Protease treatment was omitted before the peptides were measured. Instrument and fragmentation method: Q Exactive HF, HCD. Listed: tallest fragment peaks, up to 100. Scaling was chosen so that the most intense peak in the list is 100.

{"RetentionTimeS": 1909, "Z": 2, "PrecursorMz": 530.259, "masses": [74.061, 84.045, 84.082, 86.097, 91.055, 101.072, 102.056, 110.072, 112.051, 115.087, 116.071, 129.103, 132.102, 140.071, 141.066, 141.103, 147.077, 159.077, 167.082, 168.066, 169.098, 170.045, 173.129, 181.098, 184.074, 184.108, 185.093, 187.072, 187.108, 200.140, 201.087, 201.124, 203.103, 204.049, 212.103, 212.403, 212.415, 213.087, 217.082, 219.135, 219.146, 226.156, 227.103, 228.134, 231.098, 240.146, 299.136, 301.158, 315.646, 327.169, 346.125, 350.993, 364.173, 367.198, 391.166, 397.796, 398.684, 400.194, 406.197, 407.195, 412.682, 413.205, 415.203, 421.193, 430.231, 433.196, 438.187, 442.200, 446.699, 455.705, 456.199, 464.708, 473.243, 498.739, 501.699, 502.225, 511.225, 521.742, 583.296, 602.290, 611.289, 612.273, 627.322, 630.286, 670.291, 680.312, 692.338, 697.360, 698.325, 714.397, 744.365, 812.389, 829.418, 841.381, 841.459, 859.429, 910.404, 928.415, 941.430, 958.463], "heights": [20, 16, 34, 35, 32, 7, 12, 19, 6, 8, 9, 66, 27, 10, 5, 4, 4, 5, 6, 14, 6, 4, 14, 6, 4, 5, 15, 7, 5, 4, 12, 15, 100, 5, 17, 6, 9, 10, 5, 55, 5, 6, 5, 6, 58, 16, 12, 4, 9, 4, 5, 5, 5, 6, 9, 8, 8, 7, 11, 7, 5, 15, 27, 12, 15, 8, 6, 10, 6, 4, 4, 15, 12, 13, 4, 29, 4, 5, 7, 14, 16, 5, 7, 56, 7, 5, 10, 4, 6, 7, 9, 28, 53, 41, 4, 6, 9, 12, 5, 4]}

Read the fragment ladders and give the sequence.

The precursor is at m/z 530.259, its charge is 2+, and its neutral mass is 1058.503 Da.

Take water plus a proton (19.018) as the start and read the y series from the C-terminus:
y1 132.102: +113.084 = L/I
y2 219.135: +87.033 = S
y4 430.231: +211.096 = possibly N + P (order not shown)
y6 714.397: +284.166 = possibly Q + R (order not shown)
y7 829.418: +115.021 = D
y8 958.463: +129.045 = E
From: last y ion; to: whole peptide (MH+); difference: 101.05 = T

The b ions, taken from the N-terminus, build up from a proton (1.007):
b2 231.098: +230.091 = possibly E + T, or M + V (order not shown)
b3 346.125: +115.027 = D
b4 502.225: +156.100 = R
b5 630.286: +128.061 = Q
b7 841.381: +211.095 = possibly N + P (order not shown)
b8 928.415: +87.034 = S
Step from the final b ion to the whole peptide (MH+ - H2O): 113.09 = L/I

Sequence with mass gaps: TEDRQ[211.095]SL. Any L could be I.

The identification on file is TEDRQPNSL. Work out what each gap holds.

PN accounts for the 211.095 gap (calc. 211.096).
The whole peptide comes to 1058.499 Da, against 1058.503 measured.

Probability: 99%
Fragment ions: 132.102 is y1 +L; 219.135 is y2 +S; 430.231 is y4 +PN; 714.397 is y6 +RQ; 829.418 is y7 +D; 958.463 is y8 +E; 231.098 is b2 +TE; 346.125 is b3 +D; 502.225 is b4 +R; 630.286 is b5 +Q; 315.646 is b5++; 364.173 is b6++ +P; 841.381 is b7 +N; 421.193 is b7++; 928.415 is b8 +S; 464.708 is b8++; 201.124 is y2-H2O; 413.205 is y4-NH3; 697.360 is y6-NH3; 812.389 is y7-NH3; 941.430 is y8-NH3; 213.087 is b2-H2O; 612.273 is b5-H2O; 412.682 is b7-NH3++; 910.404 is b8-H2O; 455.705 is b8-H2O++; 456.199 is b8-NH3++; 74.061 is a1; 203.103 is a2; 602.290 is a5; 521.742 is p-NH3++; 184.108 is internal-PN-CO; 212.103 is internal-PN; 299.136 is internal-PNS; 400.194 is internal-DRQ; 84.045 is imm E-H2O; 86.097 is imm L/I; 101.072 is imm Q; 102.056 is imm E